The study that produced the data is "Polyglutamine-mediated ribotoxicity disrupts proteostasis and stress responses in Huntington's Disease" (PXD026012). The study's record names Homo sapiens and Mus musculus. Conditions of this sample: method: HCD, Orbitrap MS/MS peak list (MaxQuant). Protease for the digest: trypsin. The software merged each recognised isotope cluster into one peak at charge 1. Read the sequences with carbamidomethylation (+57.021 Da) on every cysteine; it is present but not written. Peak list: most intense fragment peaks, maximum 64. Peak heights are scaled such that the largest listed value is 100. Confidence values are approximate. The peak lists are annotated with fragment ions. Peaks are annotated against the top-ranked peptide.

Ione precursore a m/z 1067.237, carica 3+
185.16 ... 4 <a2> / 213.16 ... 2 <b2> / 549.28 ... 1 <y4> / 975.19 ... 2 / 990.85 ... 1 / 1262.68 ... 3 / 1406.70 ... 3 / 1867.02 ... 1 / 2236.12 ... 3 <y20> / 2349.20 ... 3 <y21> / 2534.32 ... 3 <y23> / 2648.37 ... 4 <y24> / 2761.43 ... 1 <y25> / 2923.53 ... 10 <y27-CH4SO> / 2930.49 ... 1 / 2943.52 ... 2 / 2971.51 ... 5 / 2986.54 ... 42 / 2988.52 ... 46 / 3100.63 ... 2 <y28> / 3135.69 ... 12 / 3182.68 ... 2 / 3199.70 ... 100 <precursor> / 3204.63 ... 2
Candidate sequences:
#1 VIPELNGKLTGM[+15.9949]AFRVPTPNVSVVDLTCR [0.90]
Calculated mass: 3198.6893 Da
Backbone bonds with an ion: 8 of 28
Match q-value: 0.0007
Observed mass: 3198.689 Da